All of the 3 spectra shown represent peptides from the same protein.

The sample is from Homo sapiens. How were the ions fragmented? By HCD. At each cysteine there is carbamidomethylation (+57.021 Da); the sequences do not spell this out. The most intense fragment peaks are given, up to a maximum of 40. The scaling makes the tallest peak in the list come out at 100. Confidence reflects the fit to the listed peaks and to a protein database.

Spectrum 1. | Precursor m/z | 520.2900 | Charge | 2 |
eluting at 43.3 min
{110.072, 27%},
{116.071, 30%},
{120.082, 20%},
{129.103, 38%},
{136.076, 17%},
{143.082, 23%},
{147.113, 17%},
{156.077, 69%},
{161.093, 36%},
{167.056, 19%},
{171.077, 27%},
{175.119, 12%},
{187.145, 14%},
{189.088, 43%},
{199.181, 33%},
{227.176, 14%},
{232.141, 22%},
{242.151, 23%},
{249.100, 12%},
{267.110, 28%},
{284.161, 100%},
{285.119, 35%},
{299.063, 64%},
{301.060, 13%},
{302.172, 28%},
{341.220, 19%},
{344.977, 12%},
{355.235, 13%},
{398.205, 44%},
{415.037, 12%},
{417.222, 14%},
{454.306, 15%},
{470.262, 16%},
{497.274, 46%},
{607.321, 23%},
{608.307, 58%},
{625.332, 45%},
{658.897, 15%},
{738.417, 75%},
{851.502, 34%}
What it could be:
1. STLLQVLQ[+0.9840]H, probability 0.90
What each peak is: [(110.072, "imm(H)"), (156.077, "y1"), (161.093, "a2"), (171.077, "b2-H2O"), (189.088, "b2"), (199.181, "internal LL-CO"), (227.176, "internal LL"), (242.151, "internal LQ"), (267.110, "y2-H2O"), (284.161, "b3-H2O"), (285.119, "y2"), (302.172, "b3"), (341.220, "internal LQV"), (355.235, "internal LLQ"), (398.205, "y3"), (454.306, "internal LLQV"), (470.262, "internal QVLQ[+0.9840]"), (497.274, "y4"), (608.307, "y5-NH3"), (625.332, "y5"), (738.417, "y6"), (851.502, "y7")]

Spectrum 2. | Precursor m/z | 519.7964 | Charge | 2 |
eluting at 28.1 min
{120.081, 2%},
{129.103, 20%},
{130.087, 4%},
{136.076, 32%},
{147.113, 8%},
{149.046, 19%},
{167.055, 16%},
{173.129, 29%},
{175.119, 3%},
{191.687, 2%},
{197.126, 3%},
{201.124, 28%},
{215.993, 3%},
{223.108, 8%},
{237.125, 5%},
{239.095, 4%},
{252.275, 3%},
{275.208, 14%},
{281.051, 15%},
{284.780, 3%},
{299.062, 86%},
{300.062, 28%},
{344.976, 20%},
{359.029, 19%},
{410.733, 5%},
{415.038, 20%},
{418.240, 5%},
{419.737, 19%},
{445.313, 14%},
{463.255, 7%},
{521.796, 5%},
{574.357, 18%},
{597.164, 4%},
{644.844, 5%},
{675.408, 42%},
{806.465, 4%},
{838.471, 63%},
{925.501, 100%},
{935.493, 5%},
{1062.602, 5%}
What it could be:
1. ISYTEGLKK, probability 0.99
What each peak is: [(129.103, "y1-H2O"), (130.087, "y1-NH3"), (136.076, "imm(Y)"), (147.113, "y1"), (173.129, "a2"), (201.124, "b2"), (275.208, "y2"), (410.733, "y7-H2O²⁺"), (419.737, "y7²⁺"), (445.313, "y4"), (463.255, "y8²⁺"), (574.357, "y5"), (675.408, "y6"), (838.471, "y7"), (925.501, "y8")]

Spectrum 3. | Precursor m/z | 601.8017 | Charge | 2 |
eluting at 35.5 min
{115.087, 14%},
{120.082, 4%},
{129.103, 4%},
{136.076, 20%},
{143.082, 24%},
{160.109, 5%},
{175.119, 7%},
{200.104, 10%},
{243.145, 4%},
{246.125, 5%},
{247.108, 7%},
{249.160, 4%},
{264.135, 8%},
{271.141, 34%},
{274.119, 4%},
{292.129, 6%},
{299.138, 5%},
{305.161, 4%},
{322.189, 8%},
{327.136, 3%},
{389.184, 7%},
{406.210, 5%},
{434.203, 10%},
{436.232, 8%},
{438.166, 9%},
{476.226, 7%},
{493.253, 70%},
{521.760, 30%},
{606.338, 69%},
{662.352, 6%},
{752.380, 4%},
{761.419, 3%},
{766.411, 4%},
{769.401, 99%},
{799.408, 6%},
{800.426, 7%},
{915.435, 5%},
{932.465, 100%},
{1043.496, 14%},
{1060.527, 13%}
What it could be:
1. AAQYYLGNFR, probability 0.99
What each peak is: [(115.087, "a2"), (120.082, "imm(F)"), (136.076, "imm(Y)"), (143.082, "b2"), (175.119, "y1"), (200.104, "internal AQ"), (243.145, "a3"), (264.135, "internal QY-CO"), (271.141, "b3"), (292.129, "internal QY"), (299.138, "internal YY-CO"), (305.161, "y2-NH3"), (322.189, "y2"), (327.136, "internal YY"), (406.210, "a4"), (434.203, "b4"), (436.232, "y3"), (476.226, "y4-NH3"), (493.253, "y4"), (606.338, "y5"), (752.380, "y6-NH3"), (769.401, "y6"), (915.435, "y7-NH3"), (932.465, "y7"), (1043.496, "y8-NH3"), (1060.527, "y8")]

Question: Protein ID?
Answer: Tetratricopeptide repeat protein 4 (TTC4, O95801).

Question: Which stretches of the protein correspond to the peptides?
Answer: ISYTEGLKK (100-108), AAQYYLGNFR (125-134), STLLQVLQH (344-352).

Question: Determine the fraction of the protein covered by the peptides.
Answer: 28 of 387 residues covered (7%).